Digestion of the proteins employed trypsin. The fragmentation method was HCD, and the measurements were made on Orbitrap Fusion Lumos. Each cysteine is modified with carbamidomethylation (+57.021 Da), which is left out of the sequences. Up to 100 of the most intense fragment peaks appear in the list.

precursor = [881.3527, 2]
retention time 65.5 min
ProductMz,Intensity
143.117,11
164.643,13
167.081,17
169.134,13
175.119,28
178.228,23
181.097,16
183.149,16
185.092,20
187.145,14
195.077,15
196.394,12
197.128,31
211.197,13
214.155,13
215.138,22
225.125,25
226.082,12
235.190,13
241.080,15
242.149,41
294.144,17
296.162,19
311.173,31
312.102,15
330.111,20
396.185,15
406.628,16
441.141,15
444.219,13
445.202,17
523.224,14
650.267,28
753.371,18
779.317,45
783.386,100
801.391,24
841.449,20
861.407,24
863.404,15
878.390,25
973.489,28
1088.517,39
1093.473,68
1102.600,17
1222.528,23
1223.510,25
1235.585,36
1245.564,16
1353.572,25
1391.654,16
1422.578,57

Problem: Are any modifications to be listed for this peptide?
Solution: Yes. Modification(s): phosphorylation on S3.

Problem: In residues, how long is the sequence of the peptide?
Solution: Length: 13 residues.

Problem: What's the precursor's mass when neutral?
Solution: A neutral mass of 1760.691 Da follows from (m/z − 1.00728) × 2.

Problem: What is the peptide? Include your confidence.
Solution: LQS[Phospho]MESQVEEWCR
Confidence in the match: 99%

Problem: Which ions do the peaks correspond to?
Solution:
175.119,y1
214.155,a2
225.125,b2-NH3
242.149,b2
311.173,b3-H3PO4
650.267,y4
779.317,y5
878.390,y6
1093.473,y8
1222.528,y9
1353.572,y10
1422.578,y11-H3PO4

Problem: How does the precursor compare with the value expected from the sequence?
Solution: Calculated m/z: 881.3522; error: +0.5 ppm.